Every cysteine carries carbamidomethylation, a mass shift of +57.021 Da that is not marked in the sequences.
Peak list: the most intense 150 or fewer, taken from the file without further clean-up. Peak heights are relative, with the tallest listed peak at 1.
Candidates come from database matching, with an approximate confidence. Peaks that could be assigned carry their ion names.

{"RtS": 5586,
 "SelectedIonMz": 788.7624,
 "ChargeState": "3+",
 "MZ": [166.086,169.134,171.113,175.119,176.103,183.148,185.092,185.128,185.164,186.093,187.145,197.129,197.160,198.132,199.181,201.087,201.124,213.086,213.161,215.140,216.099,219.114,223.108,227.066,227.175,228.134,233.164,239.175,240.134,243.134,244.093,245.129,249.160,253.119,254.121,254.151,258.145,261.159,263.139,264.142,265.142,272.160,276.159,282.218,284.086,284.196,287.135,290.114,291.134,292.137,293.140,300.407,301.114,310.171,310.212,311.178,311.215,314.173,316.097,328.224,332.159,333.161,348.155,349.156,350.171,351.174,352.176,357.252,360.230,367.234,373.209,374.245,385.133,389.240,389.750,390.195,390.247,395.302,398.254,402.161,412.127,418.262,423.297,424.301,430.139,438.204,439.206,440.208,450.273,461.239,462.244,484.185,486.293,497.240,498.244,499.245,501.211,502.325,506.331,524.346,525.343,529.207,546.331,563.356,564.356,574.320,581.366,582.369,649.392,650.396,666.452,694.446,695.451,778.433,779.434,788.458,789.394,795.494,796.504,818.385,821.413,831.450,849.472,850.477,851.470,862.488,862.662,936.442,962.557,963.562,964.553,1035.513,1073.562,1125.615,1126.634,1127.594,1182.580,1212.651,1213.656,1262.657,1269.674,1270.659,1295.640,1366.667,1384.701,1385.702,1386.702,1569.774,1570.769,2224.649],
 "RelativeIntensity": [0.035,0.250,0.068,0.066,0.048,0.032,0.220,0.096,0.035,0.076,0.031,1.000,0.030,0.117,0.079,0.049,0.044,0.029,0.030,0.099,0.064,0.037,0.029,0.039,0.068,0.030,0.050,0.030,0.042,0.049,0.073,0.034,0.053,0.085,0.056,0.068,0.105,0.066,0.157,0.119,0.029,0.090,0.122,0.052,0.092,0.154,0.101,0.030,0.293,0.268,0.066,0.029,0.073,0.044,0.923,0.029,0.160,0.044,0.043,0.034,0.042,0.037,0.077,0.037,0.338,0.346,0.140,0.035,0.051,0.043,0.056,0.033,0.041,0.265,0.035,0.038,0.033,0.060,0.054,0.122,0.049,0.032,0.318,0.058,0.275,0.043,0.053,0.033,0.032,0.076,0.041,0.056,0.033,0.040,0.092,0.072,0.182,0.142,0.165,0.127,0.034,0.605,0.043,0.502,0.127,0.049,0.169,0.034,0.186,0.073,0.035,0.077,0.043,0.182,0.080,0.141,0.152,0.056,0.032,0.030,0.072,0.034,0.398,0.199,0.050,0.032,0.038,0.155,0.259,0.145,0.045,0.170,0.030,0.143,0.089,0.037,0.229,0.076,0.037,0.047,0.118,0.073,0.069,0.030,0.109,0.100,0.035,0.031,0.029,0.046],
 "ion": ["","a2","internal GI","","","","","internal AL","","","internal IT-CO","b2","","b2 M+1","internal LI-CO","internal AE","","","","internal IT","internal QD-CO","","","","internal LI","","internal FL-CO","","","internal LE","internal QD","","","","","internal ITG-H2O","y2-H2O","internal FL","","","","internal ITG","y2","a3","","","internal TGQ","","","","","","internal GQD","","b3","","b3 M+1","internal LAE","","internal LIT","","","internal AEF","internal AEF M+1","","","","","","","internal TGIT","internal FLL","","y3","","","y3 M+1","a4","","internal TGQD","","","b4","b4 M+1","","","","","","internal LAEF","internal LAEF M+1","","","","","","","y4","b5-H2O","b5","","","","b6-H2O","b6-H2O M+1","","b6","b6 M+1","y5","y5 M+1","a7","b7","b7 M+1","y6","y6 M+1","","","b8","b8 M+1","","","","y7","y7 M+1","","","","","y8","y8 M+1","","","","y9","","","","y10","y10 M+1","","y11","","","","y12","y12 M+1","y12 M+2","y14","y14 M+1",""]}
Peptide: (+26.02)-VALITGITGQDGSYLAEFLLEK (probable)
Matched intensity: 56% | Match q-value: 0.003

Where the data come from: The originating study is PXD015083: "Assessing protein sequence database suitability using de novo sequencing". The sample: organism: Leucoraja erinacea (little skate); material: ampullae of Lorenzini hydrogel; extract: tryptic digest, MCX solid phase extraction. Digestion protease: trypsin. The fragments were produced by HCD.